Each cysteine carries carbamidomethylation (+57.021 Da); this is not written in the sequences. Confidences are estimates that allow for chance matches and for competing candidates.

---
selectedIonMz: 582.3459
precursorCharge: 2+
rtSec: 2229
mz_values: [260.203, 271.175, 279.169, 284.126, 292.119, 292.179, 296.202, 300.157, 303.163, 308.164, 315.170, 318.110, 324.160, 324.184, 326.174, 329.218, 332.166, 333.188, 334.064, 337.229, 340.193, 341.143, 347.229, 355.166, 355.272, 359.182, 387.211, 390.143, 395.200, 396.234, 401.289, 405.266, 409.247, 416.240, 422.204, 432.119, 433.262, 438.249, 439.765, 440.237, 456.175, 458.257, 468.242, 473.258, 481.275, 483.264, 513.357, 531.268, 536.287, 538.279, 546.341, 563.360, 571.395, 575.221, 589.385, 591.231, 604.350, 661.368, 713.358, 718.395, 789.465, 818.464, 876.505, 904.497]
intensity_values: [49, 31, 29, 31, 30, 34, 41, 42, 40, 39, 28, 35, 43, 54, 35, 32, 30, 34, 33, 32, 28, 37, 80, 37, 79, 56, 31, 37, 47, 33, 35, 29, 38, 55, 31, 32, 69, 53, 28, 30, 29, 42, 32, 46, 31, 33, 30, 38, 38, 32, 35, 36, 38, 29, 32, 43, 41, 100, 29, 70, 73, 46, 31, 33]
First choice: RLYLDGVSLK (0.95)
Modified residues: none
Mass error: +5.4 ppm
Share of listed intensity explained: 19%
Bond coverage: 6 of 9
From protein: Polygalacturonase (LOC123439243, A0A8I6XJD0)
Location: 370-379
Identified fragments: y2 = 260.203 | y3-18 = 329.218 | y3 = 347.229 | a3 = 405.266 | b3 = 433.262 | b4 = 546.341 | b5 = 661.368 | b6 = 718.395 | b8 = 904.497

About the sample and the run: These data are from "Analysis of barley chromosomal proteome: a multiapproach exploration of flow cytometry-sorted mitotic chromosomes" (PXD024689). The sample comes from Hordeum vulgare. Experimental condition: strain: Morex. Cleaved with trypsin. Which instrument? maXis.